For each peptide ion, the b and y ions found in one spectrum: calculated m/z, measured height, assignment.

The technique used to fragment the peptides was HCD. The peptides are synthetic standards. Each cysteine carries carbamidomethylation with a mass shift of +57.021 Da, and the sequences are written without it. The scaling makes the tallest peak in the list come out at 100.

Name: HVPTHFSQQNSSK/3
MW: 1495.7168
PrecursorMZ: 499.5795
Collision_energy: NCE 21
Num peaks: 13
237.135 34 b2
286.651 17 b5(2+)
360.185 14 b6(2+)
403.701 3 b7(2+)
463.222 9 y8(2+)
531.752 6 y9(2+)
572.294 9 b5
630.802 100 y11(2+)
632.297 3 b11(2+)
680.336 14 y12(2+)
691.337 3 y6
778.369 17 y7
925.437 9 y8

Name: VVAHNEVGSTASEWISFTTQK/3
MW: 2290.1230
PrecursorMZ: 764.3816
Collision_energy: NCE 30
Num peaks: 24
147.113 12 y1
199.144 3 b2
270.181 12 b3
275.171 5 y2
376.219 23 y3
477.267 27 y4
576.786 5 b12(2+)
624.335 20 y5
650.326 21 b6
711.367 100 y6
734.347 12 b14(2+)
749.394 25 b7
806.416 18 b8
824.451 55 y7
893.448 12 b9
958.463 4 b18(2+)
994.495 13 b10
1010.531 41 y8
1065.532 11 b11
1139.573 10 y9
1152.564 5 b12
1226.605 21 y10
1281.607 35 b13
1297.642 4 y11

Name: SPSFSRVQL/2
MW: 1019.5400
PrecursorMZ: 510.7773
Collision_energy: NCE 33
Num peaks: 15
132.102 7 y1
185.092 31 b2
260.160 2 y2
272.124 8 b3
375.219 3 y6(2+)
445.230 2 b8(2+)
467.261 26 y8(2+)
515.330 4 y4
602.362 31 y5
662.326 5 b6
749.430 38 y6
761.394 4 b7
836.462 100 y7
889.453 3 b8
933.515 6 y8

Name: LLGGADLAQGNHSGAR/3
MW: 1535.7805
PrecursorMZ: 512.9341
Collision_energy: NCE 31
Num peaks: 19
175.119 2 y1
227.175 13 b2
284.197 1 b3
303.178 3 y3
390.210 6 y4
413.699 3 y8(2+)
449.218 10 y9(2+)
527.268 6 y5
563.273 10 y11(2+)
598.792 5 y12(2+)
627.303 9 y13(2+)
641.311 4 y6
655.813 100 y14(2+)
698.333 23 y7
712.355 16 y15(2+)
826.391 22 y8
897.429 23 y9
1010.513 4 y10
1125.540 2 y11

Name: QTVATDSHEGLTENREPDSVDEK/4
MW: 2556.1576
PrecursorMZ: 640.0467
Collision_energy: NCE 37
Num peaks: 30
147.113 63 y1
230.114 23 b2
276.155 100 y2
391.182 45 y3
490.251 7 y4
577.283 41 y5
594.778 23 y10(2+)
618.954 21 y16(3+)
647.964 27 y17(3+)
659.299 7 y11(2+)
685.315 32 b13(2+)
686.307 18 y18(3+)
692.310 5 y6
709.823 21 y12(2+)
719.989 34 y19(3+)
743.668 23 y20(3+)
766.365 7 y13(2+)
776.691 7 y21(3+)
789.362 23 y7
794.876 64 y14(2+)
820.387 5 b15(2+)
859.397 51 y15(2+)
918.405 7 y8
927.927 10 y16(2+)
933.435 5 b17(2+)
969.427 7 b9
971.443 10 y17(2+)
1028.956 7 y18(2+)
1114.999 5 y20(2+)
1141.512 14 b21(2+)

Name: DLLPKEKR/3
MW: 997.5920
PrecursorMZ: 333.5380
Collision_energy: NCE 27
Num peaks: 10
175.119 7 y1
229.118 11 b2
280.679 6 y4(2+)
303.214 10 y2
329.206 100 y5(2+)
385.748 38 y6(2+)
432.257 16 y3
442.290 2 y7(2+)
560.352 21 y4
657.404 20 y5